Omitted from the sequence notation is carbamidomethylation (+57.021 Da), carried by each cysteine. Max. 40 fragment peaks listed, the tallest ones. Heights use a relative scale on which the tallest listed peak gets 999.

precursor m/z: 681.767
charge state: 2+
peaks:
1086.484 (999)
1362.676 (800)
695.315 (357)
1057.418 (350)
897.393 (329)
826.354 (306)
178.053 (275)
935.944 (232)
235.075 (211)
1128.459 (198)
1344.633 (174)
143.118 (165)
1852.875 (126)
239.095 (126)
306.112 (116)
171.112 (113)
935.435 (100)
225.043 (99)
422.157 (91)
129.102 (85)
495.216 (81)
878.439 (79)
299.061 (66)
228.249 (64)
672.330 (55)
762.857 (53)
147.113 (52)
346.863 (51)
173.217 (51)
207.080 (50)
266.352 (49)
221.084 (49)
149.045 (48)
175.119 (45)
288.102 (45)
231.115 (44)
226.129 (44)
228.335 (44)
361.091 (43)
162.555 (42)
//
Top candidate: M[+15.9949]SACAMGSSTMGR
Confidence: very high
Not ruled out: none close
PTMs: oxidation on M1 | Monoisotopic mass: 1361.5196 Da | Matched intensity: 32% | Cleavages seen: 6 of 12 | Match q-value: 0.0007 | Protein match: Lamina-associated polypeptide 2, isoforms alpha/zeta (Tmpo, Q61033) | Taxon: Mus musculus
Interpreted peaks:
mz,ion
175.119,y1+
207.080,a2+
235.075,b2+
288.102,b3-H2O+
306.112,b3+
695.315,y7+
826.354,y8+
897.393,y9+
1057.418,y10+
1128.459,y11+

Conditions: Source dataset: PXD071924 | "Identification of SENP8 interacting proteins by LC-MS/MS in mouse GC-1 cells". Origin (species): Mus musculus. Recorded for this sample: strain: GC-1 spermatogonial cell line; material: cell lysate; extract: anti-Flag immunoprecipitation, in-gel digest. The digest was prepared with trypsin. The mass spectrometer was Orbitrap Fusion Lumos. Fragment peaks have been charge-reduced to 1+ wherever their charge could be determined.